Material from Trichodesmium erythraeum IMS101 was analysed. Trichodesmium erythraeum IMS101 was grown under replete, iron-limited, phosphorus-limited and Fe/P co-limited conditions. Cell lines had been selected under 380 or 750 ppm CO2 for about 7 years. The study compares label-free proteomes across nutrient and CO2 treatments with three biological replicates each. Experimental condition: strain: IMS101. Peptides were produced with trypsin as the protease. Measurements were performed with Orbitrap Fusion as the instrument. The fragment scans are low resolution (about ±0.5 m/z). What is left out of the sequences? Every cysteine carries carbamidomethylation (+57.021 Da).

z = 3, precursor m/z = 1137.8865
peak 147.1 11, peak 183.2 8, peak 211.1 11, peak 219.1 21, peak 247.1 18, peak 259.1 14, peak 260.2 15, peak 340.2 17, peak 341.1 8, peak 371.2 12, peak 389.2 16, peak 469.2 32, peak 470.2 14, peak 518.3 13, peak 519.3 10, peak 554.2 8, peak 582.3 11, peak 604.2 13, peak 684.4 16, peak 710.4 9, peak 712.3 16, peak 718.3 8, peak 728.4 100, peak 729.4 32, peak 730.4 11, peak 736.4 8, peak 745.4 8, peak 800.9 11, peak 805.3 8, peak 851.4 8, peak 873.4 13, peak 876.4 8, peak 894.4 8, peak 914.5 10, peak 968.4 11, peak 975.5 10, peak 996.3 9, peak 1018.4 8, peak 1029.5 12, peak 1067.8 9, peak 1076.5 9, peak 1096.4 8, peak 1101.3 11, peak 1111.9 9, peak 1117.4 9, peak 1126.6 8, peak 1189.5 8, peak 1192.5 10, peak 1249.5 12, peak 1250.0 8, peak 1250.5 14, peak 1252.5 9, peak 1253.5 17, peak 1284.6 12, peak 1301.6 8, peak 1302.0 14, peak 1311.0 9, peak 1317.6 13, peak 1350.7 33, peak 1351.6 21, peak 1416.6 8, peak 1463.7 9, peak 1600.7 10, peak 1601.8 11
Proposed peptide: FVLSAGHGCM(+15.99)LQYALM(+15.99)HLTGYDSVPIEEIK
Match confidence: confident
Modified residues: oxidation on M10 and oxidation on M16; Monoisotopic mass: 3410.6349 Da; Error: +0.8 ppm; Explained intensity: 55%; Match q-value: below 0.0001; Neutral mass: 3410.638 Da; Order not fixed by the main ion series: F1-V2, S4-H7, G8-M10, Y13-M16, T19-Y21, S23-V24, P25-E27
Assigned peaks: 147.1: y1, 260.2: y2, 389.2: y3, 728.4: y6, 914.5: y8, 1029.5: y9, 1350.7: y12, 1463.7: y13, 1600.7: y14, 800.9: y14(2+), 1111.9: y19(2+), 1018.4: y27(3+), 247.1: b2, 712.3: b7, 1076.5: b10, 1189.5: b11, 1317.6: b12, 1250.0: b22(2+), 371.2: y3-H2O, 710.4: y6-H2O, 219.1: a2, 684.4: a7, 518.3: y4 or b5, 1192.5: y10 or b21(2+), 1284.6: b23-NH3(2+) or b23-H2O(2+), 729.4: y6 M+1, 1351.6: y12 M+1, 1601.8: y14 M+1